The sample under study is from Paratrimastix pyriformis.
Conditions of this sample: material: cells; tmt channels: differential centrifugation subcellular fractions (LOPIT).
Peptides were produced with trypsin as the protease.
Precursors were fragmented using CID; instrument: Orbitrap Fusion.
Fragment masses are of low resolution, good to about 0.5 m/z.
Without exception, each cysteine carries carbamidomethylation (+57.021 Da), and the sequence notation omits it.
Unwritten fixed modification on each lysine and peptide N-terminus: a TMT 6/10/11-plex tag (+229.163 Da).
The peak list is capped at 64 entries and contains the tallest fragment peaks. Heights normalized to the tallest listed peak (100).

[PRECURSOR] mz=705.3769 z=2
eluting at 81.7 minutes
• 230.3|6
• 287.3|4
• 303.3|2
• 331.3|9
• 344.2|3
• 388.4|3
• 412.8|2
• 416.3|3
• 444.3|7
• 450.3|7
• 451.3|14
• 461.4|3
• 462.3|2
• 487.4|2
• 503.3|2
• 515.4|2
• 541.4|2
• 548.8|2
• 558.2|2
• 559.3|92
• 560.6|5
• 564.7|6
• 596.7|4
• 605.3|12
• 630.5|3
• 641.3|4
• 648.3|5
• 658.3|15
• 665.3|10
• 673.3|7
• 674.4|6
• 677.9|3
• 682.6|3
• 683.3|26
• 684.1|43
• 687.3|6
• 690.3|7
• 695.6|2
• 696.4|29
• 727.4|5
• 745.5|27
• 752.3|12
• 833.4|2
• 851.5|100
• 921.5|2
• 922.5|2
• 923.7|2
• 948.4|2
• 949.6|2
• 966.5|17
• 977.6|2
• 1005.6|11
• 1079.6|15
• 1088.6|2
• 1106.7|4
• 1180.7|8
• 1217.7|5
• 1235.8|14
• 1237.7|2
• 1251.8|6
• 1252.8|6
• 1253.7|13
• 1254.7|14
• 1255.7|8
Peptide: TIDVSPYTER - 99%
Modified residues: only the fixed ones | Elemental formula: C59[13C]4H101N14[15N]O21 | Intensity explained: 61% | From protein: B30.2/SPRY domain-containing protein (PAPYR_5405, A0ABQ8UJ90) | Location: 212-221 | Organism: Paratrimastix pyriformis | Precursor neutral mass: 1408.739 Da | Residues whose order the peaks leave open: P6-Y7
Fragment ions: 303.3 -> a1, 331.3 -> b1, 416.3 -> a2, 444.3 -> b2, 541.4 -> b3-H2O, 559.3 -> b3, 630.5 -> a4, 648.3 -> y5-NH3, 658.3 -> b4, 665.3 -> y5, 696.4 -> p-H2O++, 727.4 -> b5-H2O, 745.5 -> b5, 752.3 -> y6, 833.4 -> y7-H2O, 851.5 -> y7, 966.5 -> y8, 977.6 -> a7, 1005.6 -> b7, 1079.6 -> y9, 1088.6 -> b8-H2O, 1106.7 -> b8, 1217.7 -> b9-H2O, 1235.8 -> b9